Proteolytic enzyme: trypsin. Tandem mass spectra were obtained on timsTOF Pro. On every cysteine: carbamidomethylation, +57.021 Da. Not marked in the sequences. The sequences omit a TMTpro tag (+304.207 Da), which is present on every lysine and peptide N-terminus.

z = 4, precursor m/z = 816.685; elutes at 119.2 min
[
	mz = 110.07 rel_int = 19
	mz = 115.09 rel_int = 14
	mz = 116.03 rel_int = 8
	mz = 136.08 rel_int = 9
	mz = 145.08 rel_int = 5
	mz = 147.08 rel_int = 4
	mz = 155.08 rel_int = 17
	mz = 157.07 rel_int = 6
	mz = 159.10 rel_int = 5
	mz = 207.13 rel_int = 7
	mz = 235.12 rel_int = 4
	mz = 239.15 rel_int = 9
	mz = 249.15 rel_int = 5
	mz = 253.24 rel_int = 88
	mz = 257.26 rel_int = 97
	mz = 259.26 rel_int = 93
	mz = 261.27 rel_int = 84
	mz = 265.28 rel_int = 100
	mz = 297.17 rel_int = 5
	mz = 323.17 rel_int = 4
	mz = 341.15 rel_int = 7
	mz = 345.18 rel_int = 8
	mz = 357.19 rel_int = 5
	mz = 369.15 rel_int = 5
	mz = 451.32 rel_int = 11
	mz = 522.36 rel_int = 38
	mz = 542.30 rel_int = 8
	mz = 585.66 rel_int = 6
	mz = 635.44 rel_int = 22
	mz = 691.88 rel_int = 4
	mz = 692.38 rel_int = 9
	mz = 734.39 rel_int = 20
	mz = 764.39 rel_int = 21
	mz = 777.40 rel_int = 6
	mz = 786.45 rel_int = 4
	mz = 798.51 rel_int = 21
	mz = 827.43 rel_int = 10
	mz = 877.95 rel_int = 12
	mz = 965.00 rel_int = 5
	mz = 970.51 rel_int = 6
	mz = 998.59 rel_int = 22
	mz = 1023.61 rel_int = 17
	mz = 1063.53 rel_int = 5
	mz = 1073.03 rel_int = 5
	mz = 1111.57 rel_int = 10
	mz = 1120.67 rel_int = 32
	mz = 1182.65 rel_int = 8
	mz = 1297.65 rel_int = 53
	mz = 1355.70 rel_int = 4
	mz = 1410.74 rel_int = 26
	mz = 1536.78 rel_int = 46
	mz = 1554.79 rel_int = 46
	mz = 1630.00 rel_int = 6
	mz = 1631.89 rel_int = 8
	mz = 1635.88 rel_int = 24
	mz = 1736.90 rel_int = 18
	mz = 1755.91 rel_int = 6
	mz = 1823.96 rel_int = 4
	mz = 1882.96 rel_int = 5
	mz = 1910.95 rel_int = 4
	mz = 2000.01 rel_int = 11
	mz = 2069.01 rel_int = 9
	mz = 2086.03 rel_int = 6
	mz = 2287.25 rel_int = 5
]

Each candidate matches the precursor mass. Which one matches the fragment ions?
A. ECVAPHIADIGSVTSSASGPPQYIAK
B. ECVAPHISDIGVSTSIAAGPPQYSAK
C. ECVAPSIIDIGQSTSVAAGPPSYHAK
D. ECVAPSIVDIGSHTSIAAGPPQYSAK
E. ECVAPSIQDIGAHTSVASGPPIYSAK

A fits best.

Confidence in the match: 99%
Labelled peaks: 1297.65 b9 | 1536.78 b12-H2O | 1554.79 b12 | 522.36 y2 | 1120.67 y7 | 1410.74 b10 | 635.44 y3 | 764.39 b4 | 798.51 y4 | 734.39 b11 2+ | 110.07 immonium H | 1736.90 b14-H2O | 155.08 internal GP | 1023.61 y6 | 877.95 b14 2+ | 2000.01 b17 | 451.32 y1 | 827.43 b13 2+ | 136.08 immonium Y | 2069.01 b18-H2O | 345.18 internal GSVT | 965.00 b16 2+ | 1063.53 b19-H2O 2+ | 1910.95 b16-H2O | 235.12 internal PH